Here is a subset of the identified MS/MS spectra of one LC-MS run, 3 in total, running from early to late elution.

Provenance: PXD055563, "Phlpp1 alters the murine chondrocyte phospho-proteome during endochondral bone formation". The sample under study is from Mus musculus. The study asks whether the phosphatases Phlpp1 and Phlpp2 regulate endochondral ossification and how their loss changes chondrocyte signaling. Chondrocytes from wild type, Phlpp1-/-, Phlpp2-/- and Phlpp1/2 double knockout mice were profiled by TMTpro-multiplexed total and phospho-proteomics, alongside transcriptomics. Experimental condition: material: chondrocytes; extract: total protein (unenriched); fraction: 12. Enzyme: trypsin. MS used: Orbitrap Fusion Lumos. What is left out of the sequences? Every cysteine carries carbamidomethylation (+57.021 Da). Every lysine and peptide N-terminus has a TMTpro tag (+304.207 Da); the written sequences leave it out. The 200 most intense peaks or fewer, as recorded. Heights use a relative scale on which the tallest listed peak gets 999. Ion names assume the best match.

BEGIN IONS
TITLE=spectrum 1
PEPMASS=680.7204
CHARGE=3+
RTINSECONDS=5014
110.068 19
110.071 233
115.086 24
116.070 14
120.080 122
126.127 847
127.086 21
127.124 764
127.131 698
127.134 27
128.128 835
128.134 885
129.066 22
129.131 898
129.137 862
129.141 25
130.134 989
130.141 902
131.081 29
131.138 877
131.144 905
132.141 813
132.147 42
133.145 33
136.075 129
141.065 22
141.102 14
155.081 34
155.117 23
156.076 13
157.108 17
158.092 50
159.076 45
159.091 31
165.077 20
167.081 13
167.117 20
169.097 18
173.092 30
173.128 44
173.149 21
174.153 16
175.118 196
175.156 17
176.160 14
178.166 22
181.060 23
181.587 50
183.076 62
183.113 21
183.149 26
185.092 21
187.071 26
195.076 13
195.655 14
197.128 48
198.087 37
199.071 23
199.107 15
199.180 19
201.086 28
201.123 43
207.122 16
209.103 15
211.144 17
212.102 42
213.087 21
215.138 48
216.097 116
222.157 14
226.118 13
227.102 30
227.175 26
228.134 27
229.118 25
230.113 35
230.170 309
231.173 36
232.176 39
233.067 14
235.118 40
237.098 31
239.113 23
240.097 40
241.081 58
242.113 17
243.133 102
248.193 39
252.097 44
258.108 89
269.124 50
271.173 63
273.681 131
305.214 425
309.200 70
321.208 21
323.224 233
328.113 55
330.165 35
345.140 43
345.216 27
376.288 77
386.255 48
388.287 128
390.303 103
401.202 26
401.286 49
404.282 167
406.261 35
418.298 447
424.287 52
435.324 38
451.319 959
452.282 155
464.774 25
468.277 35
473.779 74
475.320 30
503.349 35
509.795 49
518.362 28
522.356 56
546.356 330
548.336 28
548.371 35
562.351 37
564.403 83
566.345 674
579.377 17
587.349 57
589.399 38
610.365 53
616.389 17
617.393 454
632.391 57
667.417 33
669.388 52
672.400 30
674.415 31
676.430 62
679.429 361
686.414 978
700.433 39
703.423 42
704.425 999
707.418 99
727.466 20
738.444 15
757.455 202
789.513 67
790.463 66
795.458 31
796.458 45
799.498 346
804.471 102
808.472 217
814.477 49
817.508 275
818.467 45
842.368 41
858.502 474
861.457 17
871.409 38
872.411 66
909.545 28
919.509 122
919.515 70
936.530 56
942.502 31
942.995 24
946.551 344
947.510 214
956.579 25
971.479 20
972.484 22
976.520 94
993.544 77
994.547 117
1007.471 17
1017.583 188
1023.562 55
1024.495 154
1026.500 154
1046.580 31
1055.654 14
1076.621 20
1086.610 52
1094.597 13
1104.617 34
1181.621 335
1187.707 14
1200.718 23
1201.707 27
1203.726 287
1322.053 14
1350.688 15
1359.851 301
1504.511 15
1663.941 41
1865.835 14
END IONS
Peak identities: 704.43 -> b4, 130.13 -> reporter ion, 686.41 -> b4-H2O, 451.32 -> y1, 131.14 -> reporter ion, 130.14 -> reporter ion, 129.13 -> reporter ion, 128.13 -> reporter ion, 131.14 -> reporter ion, 129.14 -> reporter ion, 126.13 -> reporter ion, 128.13 -> reporter ion, 132.14 -> reporter ion, 127.12 -> reporter ion, 127.13 -> reporter ion, 566.35 -> y2, 617.39 -> b3, 418.30 -> b1, 305.21 -> intact tag, 799.50 -> b5-H2O, 946.55 -> b6, 546.36 -> b2, 817.51 -> b5, 808.47 -> y4, 1017.58 -> b7, 919.51 -> y5-NH3, 216.10 -> internal-SQ, 390.30 -> a1, 243.13 -> internal-IE, 258.11 -> internal-QE, 789.51 -> a5, 790.46 -> y4-H2O, 676.43 -> a4, 183.08 -> internal-EA-H2O, 936.53 -> y5, 1023.56 -> y6, 1086.61 -> b8-H2O, 215.14 -> internal-IE-CO, 159.08 -> internal-AS, 173.13 -> internal-SI-CO, 345.14 -> internal-SQE, 201.12 -> internal-SI, 132.15 -> reporter ion, 240.10 -> internal-QE-H2O, 589.40 -> a3, 198.09 -> internal-SQ-H2O, 230.11 -> internal-QE-CO, 330.17 -> internal-SIE, 1104.62 -> b8, 133.15 -> reporter ion, 173.09 -> internal-EA-CO, 131.08 -> internal-AS-CO, 201.09 -> internal-EA, 518.36 -> a2, 548.34 -> y2-H2O, 127.13 -> reporter ion, 401.20 -> internal-ASIE, 129.14 -> reporter ion, 229.12 -> internal-LD, 141.07 -> internal-AS-H2O, 183.11 -> internal-SI-H2O, 1076.62 -> a8, 1094.60 -> y7
Possible identities:
- LQASIEASQELDK: 99%

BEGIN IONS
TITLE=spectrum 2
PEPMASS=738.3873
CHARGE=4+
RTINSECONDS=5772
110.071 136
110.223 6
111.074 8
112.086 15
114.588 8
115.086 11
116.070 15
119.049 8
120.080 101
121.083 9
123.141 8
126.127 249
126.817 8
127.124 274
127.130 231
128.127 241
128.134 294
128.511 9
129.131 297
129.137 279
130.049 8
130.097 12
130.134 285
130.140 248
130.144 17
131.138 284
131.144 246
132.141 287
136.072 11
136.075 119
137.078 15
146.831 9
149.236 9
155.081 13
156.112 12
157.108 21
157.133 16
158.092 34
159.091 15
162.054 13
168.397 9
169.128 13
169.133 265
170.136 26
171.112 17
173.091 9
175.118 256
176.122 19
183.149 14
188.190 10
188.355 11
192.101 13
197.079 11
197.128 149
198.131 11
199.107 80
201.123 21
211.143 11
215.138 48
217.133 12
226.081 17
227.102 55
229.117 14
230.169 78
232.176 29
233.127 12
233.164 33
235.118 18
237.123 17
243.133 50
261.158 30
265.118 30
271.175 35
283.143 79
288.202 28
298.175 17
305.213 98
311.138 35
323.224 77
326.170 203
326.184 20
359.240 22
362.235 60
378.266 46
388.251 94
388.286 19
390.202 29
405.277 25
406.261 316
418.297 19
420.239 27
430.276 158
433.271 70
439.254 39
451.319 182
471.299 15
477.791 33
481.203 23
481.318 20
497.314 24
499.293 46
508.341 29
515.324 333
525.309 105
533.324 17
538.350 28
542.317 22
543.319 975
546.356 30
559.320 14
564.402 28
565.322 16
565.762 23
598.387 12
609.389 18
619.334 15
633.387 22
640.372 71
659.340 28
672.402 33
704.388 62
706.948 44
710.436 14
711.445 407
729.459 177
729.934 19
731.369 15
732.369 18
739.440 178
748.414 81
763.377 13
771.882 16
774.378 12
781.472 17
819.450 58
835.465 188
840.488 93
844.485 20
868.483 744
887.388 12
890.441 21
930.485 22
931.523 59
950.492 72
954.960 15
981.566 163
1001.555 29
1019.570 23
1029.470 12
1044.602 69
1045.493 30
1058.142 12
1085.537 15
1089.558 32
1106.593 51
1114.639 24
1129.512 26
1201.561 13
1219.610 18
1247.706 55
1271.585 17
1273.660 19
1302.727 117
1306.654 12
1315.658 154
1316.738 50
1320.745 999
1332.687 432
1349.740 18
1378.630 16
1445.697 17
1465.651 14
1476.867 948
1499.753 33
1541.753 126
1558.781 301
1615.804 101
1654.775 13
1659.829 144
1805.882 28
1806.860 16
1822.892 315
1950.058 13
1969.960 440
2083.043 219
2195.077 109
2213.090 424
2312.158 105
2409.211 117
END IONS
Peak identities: 543.32 -> b2, 868.48 -> b5, 1969.96 -> y16, 1332.69 -> y11, 515.32 -> a2, 406.26 -> b1, 1822.89 -> y15, 1558.78 -> y13, 129.13 -> reporter ion, 128.13 -> reporter ion, 132.14 -> reporter ion, 130.13 -> reporter ion, 131.14 -> reporter ion, 129.14 -> reporter ion, 127.12 -> reporter ion, 169.13 -> internal-PV-CO, 175.12 -> y1, 126.13 -> reporter ion, 130.14 -> reporter ion, 131.14 -> reporter ion, 128.13 -> reporter ion, 127.13 -> reporter ion, 2083.04 -> y17, 326.17 -> internal-PVE, 835.47 -> y7, 981.57 -> b6, 430.28 -> y4, 1315.66 -> y11-NH3, 197.13 -> internal-PV, 1659.83 -> y14, 110.07 -> immonium H, 1541.75 -> y13-NH3, 136.08 -> immonium Y, 2195.08 -> y18-NH3, 525.31 -> b2-H2O, 120.08 -> immonium F, 305.21 -> intact tag, 840.49 -> a5, 199.11 -> internal-TP, 283.14 -> internal-FY-CO, 950.49 -> y8, 640.37 -> b3, 227.10 -> internal-PE, 1106.59 -> y9, 243.13 -> internal-EI, 215.14 -> internal-EI-CO, 378.27 -> a1, 439.25 -> internal-PVEI, 271.18 -> y2-NH3, 311.14 -> internal-FY, 158.09 -> y1-NH3, 233.16 -> internal-IF-CO, 672.40 -> y6, 1089.56 -> y9-NH3, 265.12 -> internal-YT, 261.16 -> internal-IF, 390.20 -> internal-EIF, 288.20 -> y2, 170.14 -> internal-PV-CO isotope, 359.24 -> y3, 157.11 -> y1-H2O, 201.12 -> internal-VE-CO, 176.12 -> y1 isotope, 235.12 -> internal-HP, 130.14 -> reporter ion, 237.12 -> internal-YT-CO, 171.11 -> internal-TP-CO, 137.08 -> immonium Y isotope, 112.09 -> immonium R-NH3, 731.37 -> y12++, 229.12 -> internal-VE, 559.32 -> y5, 774.38 -> internal-PERDYL, 198.13 -> internal-PV isotope, 121.08 -> immonium F isotope, 111.07 -> immonium H isotope
Possible identities:
- THPVEIFYTPEPERDYLEAAIR: 99%

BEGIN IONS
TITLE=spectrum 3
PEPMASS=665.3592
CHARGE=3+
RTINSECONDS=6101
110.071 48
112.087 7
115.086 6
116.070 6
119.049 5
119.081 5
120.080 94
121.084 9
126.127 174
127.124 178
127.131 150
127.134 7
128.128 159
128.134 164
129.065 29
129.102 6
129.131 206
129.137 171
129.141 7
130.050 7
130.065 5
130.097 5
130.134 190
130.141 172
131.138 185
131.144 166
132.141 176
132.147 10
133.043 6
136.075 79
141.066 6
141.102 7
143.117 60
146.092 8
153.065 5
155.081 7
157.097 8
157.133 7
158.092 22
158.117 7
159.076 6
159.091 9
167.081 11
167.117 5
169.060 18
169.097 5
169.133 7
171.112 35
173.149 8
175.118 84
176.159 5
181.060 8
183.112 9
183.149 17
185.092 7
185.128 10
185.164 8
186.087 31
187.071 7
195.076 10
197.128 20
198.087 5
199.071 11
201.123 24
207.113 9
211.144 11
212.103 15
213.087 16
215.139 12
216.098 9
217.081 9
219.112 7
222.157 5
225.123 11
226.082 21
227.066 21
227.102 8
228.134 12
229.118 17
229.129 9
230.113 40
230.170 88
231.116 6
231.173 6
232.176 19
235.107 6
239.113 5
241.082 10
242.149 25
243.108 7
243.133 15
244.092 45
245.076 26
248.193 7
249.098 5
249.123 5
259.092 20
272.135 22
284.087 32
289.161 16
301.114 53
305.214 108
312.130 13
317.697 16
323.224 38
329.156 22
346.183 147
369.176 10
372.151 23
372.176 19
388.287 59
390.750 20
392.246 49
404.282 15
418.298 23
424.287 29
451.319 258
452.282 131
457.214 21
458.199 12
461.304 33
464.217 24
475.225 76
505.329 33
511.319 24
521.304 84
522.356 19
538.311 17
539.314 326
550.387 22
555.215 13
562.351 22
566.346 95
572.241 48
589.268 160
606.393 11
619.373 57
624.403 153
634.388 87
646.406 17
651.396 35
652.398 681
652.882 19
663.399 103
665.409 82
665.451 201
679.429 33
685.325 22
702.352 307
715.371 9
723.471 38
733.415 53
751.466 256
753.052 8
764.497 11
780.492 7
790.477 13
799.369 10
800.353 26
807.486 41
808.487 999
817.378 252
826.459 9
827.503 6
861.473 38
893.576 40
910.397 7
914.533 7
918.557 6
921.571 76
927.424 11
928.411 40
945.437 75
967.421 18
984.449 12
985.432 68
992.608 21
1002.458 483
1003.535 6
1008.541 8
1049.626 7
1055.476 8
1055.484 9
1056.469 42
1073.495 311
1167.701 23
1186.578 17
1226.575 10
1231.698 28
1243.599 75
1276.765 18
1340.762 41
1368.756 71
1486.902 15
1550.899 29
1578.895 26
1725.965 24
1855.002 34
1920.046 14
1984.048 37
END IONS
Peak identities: 808.49 -> b5, 652.40 -> b3, 1002.46 -> y9, 539.31 -> b2, 1073.50 -> y10, 702.35 -> y6, 751.47 -> b4, 817.38 -> y7, 129.13 -> reporter ion, 130.13 -> reporter ion, 131.14 -> reporter ion, 127.12 -> reporter ion, 132.14 -> reporter ion, 126.13 -> reporter ion, 130.14 -> reporter ion, 129.14 -> reporter ion, 131.14 -> reporter ion, 128.13 -> reporter ion, 589.27 -> y5, 128.13 -> reporter ion, 624.40 -> a3, 127.13 -> reporter ion, 346.18 -> y3, 452.28 -> b1, 305.21 -> intact tag, 120.08 -> immonium F, 634.39 -> b3-H2O, 521.30 -> b2-H2O, 175.12 -> y1, 475.23 -> y4, 921.57 -> b6, 945.44 -> y8, 1243.60 -> y12, 985.43 -> y9-NH3, 143.12 -> internal-GI-CO, 301.11 -> internal-GQD, 572.24 -> y5-NH3, 244.09 -> internal-QD, 1056.47 -> y10-NH3, 928.41 -> y8-NH3, 893.58 -> a6, 723.47 -> a4, 171.11 -> internal-GI, 186.09 -> internal-GQ, 424.29 -> a1, 129.07 -> internal-AG, 800.35 -> y7-NH3, 242.15 -> internal-GIA, 511.32 -> a2, 201.12 -> internal-SL, 464.22 -> y8-H2O++, 372.15 -> internal-AGQD, 272.14 -> y2-NH3, 158.09 -> y1-NH3, 685.33 -> y6-NH3, 329.16 -> y3-NH3, 992.61 -> b7, 457.21 -> y4-H2O, 169.06 -> internal-EG-H2O, 1186.58 -> y11, 229.12 -> internal-DL, 289.16 -> y2, 790.48 -> b5-H2O, 458.20 -> y4-NH3, 984.45 -> y9-H2O, 228.13 -> internal-LN, 927.42 -> y8-H2O, 799.37 -> y7-H2O, 132.15 -> reporter ion, 1226.58 -> y12-NH3, 185.13 -> internal-IA, 121.08 -> immonium F isotope, 1055.48 -> y10-H2O, 183.11 -> internal-SL-H2O, 216.10 -> internal-QD-CO, 157.10 -> internal-VG, 780.49 -> a5, 112.09 -> immonium R-NH3, 187.07 -> internal-EG, 129.14 -> reporter ion, 157.13 -> internal-IA-CO, 1049.63 -> b8, 127.13 -> reporter ion, 129.10 -> internal-VG-CO, 159.08 -> internal-EG-CO
Possible identities:
- FSLVGIAGQDLNEGNR: 99%